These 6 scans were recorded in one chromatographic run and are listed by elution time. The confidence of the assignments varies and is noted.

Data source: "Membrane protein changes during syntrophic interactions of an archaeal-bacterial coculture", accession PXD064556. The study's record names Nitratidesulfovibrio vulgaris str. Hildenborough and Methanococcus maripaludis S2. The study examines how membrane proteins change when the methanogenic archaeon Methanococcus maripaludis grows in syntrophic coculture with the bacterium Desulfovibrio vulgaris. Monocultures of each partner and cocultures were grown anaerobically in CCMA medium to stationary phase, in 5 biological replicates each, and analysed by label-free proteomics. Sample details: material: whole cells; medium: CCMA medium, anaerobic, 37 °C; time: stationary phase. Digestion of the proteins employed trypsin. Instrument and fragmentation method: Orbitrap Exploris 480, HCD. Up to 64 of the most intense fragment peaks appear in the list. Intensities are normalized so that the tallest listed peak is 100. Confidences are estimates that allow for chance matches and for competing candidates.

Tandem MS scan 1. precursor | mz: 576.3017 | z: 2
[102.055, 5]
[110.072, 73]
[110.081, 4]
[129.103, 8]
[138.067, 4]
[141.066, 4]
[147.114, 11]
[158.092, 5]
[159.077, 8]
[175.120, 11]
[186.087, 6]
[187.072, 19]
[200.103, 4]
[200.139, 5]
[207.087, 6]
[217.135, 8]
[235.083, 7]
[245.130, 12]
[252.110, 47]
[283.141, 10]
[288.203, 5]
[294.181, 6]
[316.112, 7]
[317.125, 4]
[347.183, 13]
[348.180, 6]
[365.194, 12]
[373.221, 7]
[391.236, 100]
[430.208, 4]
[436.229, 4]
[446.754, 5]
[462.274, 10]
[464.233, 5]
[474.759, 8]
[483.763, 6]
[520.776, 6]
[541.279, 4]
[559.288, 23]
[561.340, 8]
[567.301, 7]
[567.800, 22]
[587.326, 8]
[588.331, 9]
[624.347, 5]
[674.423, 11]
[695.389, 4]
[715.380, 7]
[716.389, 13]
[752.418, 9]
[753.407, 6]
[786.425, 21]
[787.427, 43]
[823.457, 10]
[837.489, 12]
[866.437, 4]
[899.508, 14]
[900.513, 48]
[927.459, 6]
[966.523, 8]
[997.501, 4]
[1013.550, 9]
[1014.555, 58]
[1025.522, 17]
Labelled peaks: y(1) +R 175.120 | y(6) 624.347 | y(7) +A 695.389 | y(8) +G 752.418 | y(9) +A 823.457 | b(3) +AAG 200.103 | y(1)-NH3 158.092 | precursor-H2O++ 567.301 | E immonium 102.055 | H immonium 110.072
Best hit: AAGEAGAAAIGHR
How sure: 0.90
Other candidates: none in contention
Bonds covered: 6 of 12
Probably mixed in: HNIAQGNAGLR, 2+, precursor 575.81. Ions: b(2) 252.110 | y(2) 288.203 | b(3) 365.194 | b(4) 436.229 | y(6) 587.326 | y(8) 786.425 | y(9) 899.508 | y(10) 1013.550

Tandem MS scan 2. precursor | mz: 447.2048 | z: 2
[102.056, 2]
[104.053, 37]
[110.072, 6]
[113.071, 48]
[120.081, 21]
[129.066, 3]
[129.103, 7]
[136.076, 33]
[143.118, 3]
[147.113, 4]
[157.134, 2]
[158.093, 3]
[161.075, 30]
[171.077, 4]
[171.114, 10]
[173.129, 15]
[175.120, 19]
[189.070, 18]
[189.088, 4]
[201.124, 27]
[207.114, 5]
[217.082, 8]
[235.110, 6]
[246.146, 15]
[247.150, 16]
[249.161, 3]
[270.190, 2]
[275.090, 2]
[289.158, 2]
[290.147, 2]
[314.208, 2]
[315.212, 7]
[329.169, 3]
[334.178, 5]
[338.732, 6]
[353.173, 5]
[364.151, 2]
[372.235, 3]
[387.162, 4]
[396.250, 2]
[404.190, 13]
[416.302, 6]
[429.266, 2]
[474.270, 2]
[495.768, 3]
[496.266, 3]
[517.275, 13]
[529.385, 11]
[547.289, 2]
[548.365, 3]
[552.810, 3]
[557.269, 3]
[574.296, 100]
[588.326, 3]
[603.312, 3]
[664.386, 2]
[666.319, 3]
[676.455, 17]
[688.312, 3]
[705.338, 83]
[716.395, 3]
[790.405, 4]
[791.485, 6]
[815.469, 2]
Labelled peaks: y(1) +R 175.120 | y(2) +D 290.147 | y(3) +N 404.190 | y(4) +L 517.275 | y(5) +G 574.296 | y(6) +M 705.338 | y(6)++ 353.173 | b(2) +GM 189.070 | y(1)-NH3 158.093 | y(3)-NH3 387.162 | y(5)-NH3 557.269 | y(6)-NH3 688.312 | a(2) 161.075 | internal-GL-CO 143.118 | internal-GL 171.114 | M immonium 104.053
Best hit: GMMGLNDR
How sure: 0.99
Other candidates: none in contention
Bonds covered: 6 of 7
Probably mixed in: GTTEHVIEEVAR, 3+, precursor 447.57. Ions: y(4) 474.270 | y(5) 603.312 | y(6) 716.395 | y(7) 815.469

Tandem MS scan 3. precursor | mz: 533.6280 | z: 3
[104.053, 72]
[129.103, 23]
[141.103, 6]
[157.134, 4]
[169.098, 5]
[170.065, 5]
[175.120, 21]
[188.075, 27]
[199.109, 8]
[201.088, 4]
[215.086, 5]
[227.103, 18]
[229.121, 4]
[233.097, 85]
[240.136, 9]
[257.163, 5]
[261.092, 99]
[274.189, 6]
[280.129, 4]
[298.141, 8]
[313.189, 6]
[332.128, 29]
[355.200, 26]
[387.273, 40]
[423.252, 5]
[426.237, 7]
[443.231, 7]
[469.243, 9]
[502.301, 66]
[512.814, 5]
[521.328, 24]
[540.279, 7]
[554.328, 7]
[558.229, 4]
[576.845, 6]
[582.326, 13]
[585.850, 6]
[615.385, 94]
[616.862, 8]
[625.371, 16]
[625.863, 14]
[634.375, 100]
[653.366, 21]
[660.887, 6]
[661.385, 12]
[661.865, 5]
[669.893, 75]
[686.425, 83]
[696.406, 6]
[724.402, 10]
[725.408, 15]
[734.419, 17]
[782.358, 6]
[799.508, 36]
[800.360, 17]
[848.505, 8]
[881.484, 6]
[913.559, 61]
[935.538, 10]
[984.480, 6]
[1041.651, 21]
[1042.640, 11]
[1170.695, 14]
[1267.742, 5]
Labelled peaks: y(1) +R 175.120 | y(2) +V 274.189 | y(3) +L 387.273 | y(4) +D 502.301 | y(5) +L 615.385 | y(6) +A 686.425 | y(7) +L 799.508 | y(8) +N 913.559 | y(9) +K 1041.651 | y(9)++ 521.328 | y(10) +E 1170.695 | y(10)++ 585.850 | y(11) +P 1267.742 | y(11)++ 634.375 | y(11)+++ 423.252 | y(12)++ +A 669.893 | y(13)++ +E 734.419 | b(2) +ME 261.092 | b(3) +A 332.128 | b(5) +PE 558.229 | b(7) +KN 800.360 | b(9) +LA 984.480 | y(2)-NH3 257.163 | y(9)-NH3++ 512.814 | y(10)-H2O++ 576.845 | y(11)-H2O++ 625.371 | y(11)-NH3++ 625.863 | y(12)-H2O++ 660.887 | y(12)-NH3++ 661.385 | y(13)-H2O++ 725.408 | b(7)-H2O 782.358 | b(10)-H2O++ 540.279 | a(2) 233.097 | internal-AP-CO 141.103 | internal-AP 169.098 | internal-PE-CO 199.109 | internal-EA 201.088 | internal-PE 227.103 | internal-LD 229.121 | internal-EAP-H2O 280.129 | internal-EAP 298.141 | internal-PEK 355.200 | internal-APEK 426.237 | internal-PEKN 469.243 | internal-PEKNL 582.326 | internal-PEKNLA 653.366 | M immonium 104.053
Best hit: MEAPEKNLALDLVR
How sure: 0.99
Other candidates: none in contention
Bonds covered: 13 of 13

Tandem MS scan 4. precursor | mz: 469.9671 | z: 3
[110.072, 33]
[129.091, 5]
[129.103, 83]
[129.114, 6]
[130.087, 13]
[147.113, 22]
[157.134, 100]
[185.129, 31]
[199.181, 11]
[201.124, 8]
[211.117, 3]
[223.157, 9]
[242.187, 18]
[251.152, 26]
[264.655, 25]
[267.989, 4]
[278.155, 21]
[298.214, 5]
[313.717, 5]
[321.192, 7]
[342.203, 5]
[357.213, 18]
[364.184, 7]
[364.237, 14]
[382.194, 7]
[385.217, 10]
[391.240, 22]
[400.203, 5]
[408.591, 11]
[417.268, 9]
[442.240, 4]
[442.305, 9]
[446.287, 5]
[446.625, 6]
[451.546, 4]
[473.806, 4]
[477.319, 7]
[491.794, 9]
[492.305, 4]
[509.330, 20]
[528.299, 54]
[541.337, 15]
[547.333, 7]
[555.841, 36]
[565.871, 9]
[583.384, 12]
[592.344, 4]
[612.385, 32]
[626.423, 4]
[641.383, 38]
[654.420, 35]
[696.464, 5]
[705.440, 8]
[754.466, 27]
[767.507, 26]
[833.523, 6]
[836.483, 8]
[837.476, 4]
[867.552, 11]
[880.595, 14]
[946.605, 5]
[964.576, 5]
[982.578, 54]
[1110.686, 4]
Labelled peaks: y(1) +K 147.113 | y(2) +M 278.155 | y(3) +L 391.240 | y(4) +H 528.299 | y(4)++ 264.655 | y(5) +I 641.383 | y(5)++ 321.192 | y(6) +L 754.466 | y(7) +I 867.552 | y(8) +D 982.578 | y(8)++ 491.794 | y(9) +K 1110.686 | y(9)++ 555.841 | y(10)++ +L 612.385 | y(10)+++ 408.591 | y(11)+++ +I 446.287 | b(2) +AI 185.129 | b(3) +L 298.214 | b(5) +KD 541.337 | b(6) +I 654.420 | b(7) +L 767.507 | b(8) +I 880.595 | b(9)++ +H 509.330 | b(10)++ +L 565.871 | y(1)-H2O 129.103 | y(1)-NH3 130.087 | y(8)-H2O 964.576 | y(9)-NH3++ 547.333 | a(2) 157.134 | a(6) 626.423 | internal-IH-CO 223.157 | internal-LK 242.187 | internal-IH 251.152 | internal-DIL 342.203 | internal-LKD 357.213 | internal-LIH 364.237 | internal-HLM 382.194 | internal-ILIH 477.319 | H immonium 110.072 | y(11)+++ isotope 446.625
Best hit: AILKDILIHLMK
How sure: 0.99
Other candidates: none in contention
Bonds covered: 11 of 11

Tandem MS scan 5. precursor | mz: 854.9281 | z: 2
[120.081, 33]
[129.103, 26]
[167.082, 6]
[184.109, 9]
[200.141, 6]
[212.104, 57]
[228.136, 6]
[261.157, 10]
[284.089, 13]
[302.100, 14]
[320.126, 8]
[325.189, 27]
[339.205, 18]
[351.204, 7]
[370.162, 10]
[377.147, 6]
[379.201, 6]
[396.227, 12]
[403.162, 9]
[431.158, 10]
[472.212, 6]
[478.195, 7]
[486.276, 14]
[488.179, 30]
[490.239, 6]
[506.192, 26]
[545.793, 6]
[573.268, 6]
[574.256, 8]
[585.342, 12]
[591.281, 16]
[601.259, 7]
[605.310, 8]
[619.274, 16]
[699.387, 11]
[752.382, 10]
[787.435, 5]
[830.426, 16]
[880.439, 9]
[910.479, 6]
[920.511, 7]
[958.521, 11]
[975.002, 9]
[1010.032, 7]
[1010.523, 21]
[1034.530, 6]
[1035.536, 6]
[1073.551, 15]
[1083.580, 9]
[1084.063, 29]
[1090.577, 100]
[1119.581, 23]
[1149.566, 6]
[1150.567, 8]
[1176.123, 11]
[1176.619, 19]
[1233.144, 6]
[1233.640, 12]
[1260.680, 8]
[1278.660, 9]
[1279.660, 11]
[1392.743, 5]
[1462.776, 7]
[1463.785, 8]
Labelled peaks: y(2) +KN 261.157 | y(5) +VNM 605.310 | y(6) +F 752.382 | y(7) +Q 880.439 | y(9) +PL 1090.577 | y(9)++ 545.793 | y(11) +GI 1260.680 | b(3) +EGD 302.100 | b(5) +FG 506.192 | b(6) +I 619.274 | y(9)-NH3 1073.551 | b(3)-H2O 284.089 | b(4)-H2O 431.158 | b(5)-H2O 488.179 | b(6)-H2O 601.259 | a(5) 478.195 | a(6) 591.281 | internal-GDF 320.126 | internal-PLQ 339.205 | internal-GDFG 377.147 | internal-PLQF 486.276 | internal-PLQFV 585.342 | internal-PLQFVN 699.387 | F immonium 120.081
Best hit: EGDFGIPLQFVNMKN
How sure: 0.99
Other candidates: none in contention
Bonds covered: 8 of 14

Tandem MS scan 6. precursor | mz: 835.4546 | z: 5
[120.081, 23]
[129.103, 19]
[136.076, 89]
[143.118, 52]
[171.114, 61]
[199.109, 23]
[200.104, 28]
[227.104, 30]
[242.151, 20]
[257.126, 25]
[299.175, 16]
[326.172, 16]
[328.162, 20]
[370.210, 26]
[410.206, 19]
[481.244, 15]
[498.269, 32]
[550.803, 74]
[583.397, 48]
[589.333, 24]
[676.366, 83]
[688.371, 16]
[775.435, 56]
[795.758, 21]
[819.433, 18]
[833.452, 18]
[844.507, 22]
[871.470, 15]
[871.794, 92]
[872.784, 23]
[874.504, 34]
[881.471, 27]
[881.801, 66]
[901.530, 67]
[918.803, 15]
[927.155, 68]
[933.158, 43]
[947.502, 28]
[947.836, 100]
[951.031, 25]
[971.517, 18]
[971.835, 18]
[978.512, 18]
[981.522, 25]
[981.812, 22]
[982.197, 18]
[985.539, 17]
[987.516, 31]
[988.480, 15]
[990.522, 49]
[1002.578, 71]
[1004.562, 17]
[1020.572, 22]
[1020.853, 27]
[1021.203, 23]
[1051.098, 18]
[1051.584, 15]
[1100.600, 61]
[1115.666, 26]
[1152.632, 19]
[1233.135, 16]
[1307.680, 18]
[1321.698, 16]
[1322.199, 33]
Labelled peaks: y(5) 583.397 | y(7) +NF 844.507 | y(8) +G 901.530 | y(9) +T 1002.578 | y(10) +I 1115.666 | y(28)+++ 1051.584 | b(12)++ 688.371 | b(23)+++ 871.470 | y(9)-NH3 985.539 | F immonium 120.081 | Y immonium 136.076
Best hit: RYESSIDGLVRVPAKDQLELNIDPSYVITGNFPVVIR
How sure: 0.60
Other candidates: none in contention